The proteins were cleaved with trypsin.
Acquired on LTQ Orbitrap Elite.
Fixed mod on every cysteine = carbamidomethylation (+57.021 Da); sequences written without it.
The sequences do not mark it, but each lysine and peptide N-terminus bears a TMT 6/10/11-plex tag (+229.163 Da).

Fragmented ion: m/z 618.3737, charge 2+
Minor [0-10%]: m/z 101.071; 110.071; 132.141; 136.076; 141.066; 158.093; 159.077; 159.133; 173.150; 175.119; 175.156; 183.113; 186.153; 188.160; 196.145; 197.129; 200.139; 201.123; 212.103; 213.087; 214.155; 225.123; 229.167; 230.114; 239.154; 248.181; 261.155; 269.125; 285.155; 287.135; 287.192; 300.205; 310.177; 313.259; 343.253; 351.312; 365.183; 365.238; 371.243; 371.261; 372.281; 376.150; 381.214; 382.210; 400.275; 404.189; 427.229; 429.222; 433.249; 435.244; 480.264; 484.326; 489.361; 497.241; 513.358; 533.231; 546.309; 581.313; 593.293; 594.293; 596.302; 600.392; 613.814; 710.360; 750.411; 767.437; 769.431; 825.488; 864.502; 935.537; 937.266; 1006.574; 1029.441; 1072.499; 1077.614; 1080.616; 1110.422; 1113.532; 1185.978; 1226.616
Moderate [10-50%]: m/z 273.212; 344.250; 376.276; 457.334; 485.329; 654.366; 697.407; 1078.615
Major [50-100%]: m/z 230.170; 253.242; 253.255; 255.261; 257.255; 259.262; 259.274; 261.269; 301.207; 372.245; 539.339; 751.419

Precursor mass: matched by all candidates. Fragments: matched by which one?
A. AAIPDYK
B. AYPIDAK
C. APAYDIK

A
Matched b and y fragment ions: 10 for A, 3 for B and 5 for C.

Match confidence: 99%
Peaks accounted for:
y1 +K 376.276
y2 +Y 539.339
y3 +D 654.366
y4 +P 751.419
y5 +I 864.502
y6 +A 935.537
b1 +A 301.207
b2 +A 372.245
b3 +I 485.329
b5 +PD 697.407
a1 273.212
a2 344.250
a3 457.334
int. PDY 376.150
imm Y 136.076
tag ion 230.170